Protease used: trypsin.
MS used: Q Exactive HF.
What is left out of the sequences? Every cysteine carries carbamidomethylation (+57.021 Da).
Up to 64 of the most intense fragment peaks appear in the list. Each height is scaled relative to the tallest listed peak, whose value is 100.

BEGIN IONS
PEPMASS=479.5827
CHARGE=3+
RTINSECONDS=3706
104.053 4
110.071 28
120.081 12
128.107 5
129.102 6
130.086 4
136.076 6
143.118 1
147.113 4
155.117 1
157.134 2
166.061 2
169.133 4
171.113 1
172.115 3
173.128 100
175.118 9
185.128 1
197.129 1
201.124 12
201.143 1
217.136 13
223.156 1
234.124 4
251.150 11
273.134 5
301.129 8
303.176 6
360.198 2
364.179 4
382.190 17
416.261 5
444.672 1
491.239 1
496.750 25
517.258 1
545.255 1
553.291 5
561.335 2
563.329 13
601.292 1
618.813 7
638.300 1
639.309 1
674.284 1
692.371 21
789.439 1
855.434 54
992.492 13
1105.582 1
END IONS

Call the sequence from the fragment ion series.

The precursor sits at m/z 479.5827 with charge 3+, so the neutral mass is 1435.726 Da.

The y series goes from the C-terminus, and its starting value is water plus a proton (19.018):
y1 175.118: +156.100 = R
y2 303.176: +128.058 = Q
y3 416.261: +113.085 = L/I
y4 563.329: +147.068 = F
y5 692.371: +129.042 = E
y6 855.434: +163.063 = Y
y7 992.492: +137.058 = H
y8 1105.582: +113.090 = L/I
Intact peptide (MH+) less the final y ion: 331.15 = a gap of unknown composition

Putting the steps together: (331.15 Da)LHYEFLQR. This is not a full sequence. L is written for L/I.

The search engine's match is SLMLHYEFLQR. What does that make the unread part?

The gap of 331.15 is SLM, calculated 331.157.
The peptide's calculated mass is 1435.728 Da.

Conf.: secure
Ions assigned:
ion	m/z
a2	173.128
y6	855.434
immonium H	110.071
y7^2	496.750
y5	692.371
internal MLH	382.190
y4	563.329
y7	992.492
immonium F	120.081
b2	201.124
internal LH	251.150
y1	175.118
internal HY	301.129
y9^2	618.813
y2	303.176
immonium Y	136.076
y8^2	553.291
internal HY-28	273.134
y3	416.261
immonium M	104.053
b6-18^2	364.179
internal LH-28	223.156
internal MLHY	545.255
y8	1105.582